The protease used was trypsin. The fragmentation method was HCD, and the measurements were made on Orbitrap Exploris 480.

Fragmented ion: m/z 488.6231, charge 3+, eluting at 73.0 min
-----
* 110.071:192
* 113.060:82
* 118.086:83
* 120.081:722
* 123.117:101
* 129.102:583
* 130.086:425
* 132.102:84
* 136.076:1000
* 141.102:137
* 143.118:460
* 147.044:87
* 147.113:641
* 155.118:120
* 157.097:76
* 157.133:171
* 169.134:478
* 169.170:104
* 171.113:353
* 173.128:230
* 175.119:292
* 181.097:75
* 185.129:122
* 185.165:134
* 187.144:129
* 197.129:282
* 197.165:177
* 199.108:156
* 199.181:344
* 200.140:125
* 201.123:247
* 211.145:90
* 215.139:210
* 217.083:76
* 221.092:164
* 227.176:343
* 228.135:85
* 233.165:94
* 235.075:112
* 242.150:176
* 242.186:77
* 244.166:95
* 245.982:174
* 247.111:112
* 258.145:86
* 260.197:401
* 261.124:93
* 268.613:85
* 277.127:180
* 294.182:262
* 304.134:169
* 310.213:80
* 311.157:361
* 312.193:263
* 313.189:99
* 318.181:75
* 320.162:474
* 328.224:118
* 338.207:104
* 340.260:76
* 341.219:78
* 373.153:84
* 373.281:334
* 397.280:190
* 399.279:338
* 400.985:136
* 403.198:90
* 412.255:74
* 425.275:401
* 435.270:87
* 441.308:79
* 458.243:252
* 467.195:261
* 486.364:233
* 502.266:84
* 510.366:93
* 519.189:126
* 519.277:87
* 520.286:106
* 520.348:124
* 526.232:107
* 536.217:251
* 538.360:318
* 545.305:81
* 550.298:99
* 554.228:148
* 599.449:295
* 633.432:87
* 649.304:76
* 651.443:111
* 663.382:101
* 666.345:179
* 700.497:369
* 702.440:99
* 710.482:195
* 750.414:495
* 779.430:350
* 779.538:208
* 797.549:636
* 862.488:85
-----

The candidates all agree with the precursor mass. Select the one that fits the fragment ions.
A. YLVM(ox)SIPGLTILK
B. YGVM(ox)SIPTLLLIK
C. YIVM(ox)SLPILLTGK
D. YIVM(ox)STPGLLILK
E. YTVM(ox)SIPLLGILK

B, that is, YGVM(ox)SIPTLLLIK. b and y ions matched in the spectrum: 4 for A, 13 for B, 1 for C, 6 for D and 4 for E.

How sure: 99%
Assignments:
  129.102 y_1-H2O
  130.086 y_1-NH3
  136.076 immonium Y
  147.113 y_1
  187.144 y_3++
  221.092 b_2
  242.186 y_2-H2O
  260.197 y_2
  294.182 int. IPT-H2O
  304.134 int. GVM(ox)
  310.213 int. TLL-H2O
  312.193 int. IPT
  320.162 b_3
  328.224 int. TLL
  340.260 int. LLL
  373.281 y_3
  399.279 y_7++
  403.198 b_4-CH4SO
  425.275 int. IPTL
  441.308 int. TLLL
  467.195 b_4
  486.364 y_4
  526.232 a_5
  536.217 b_5-H2O
  538.360 int. PTLLL
  554.228 b_5
  599.449 y_5
  649.304 b_6-H2O
  651.443 int. PTLLLI
  700.497 y_6
  779.538 y_7-H2O
  797.549 y_7